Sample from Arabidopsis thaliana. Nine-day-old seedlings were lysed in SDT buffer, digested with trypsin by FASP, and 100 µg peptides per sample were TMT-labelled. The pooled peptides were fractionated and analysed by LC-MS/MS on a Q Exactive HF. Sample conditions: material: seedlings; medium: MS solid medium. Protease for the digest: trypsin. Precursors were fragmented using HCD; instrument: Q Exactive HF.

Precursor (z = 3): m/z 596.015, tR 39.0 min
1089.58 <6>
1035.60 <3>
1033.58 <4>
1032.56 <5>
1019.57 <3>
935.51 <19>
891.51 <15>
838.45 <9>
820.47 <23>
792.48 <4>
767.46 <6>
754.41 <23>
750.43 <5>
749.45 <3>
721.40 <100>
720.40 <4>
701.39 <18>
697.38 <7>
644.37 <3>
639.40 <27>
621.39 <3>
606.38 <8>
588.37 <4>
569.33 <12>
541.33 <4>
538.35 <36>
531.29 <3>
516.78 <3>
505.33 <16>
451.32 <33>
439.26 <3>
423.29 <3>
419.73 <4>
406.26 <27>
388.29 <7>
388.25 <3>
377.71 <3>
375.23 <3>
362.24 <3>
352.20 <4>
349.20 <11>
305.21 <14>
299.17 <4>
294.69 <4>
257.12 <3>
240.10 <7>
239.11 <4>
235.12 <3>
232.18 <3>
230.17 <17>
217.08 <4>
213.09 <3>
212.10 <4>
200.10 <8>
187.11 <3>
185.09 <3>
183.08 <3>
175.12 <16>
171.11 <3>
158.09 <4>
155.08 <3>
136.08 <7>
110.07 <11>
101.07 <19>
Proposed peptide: (tmtpro)-TVTDVAQQTSK(tmtpro)
Estimated confidence: 0.99
Formula: C64[13C]14H134N16[15N]4O26
Calculated mass: 1785.0129 Da
Share of listed intensity explained: 59%
What each peak is: 451.32: y1, 538.35: y2, 639.40: y3, 767.46: y4, 406.26: b1, 505.33: b2, 606.38: b3, 721.40: b4, 820.47: b5, 891.51: b6, 1019.57: b7, 621.39: y3-18, 749.45: y4-18, 750.43: y4-17, 375.23: y4-18^2+, 439.26: y5-18^2+, 588.37: b3-18, 792.48: a5, 171.11: internal-VA, 200.10: internal-AQ, 217.08: internal-TD, 257.12: internal-QQ, 299.17: internal-VAQ, 101.07: Q immonium, 305.21: tag ion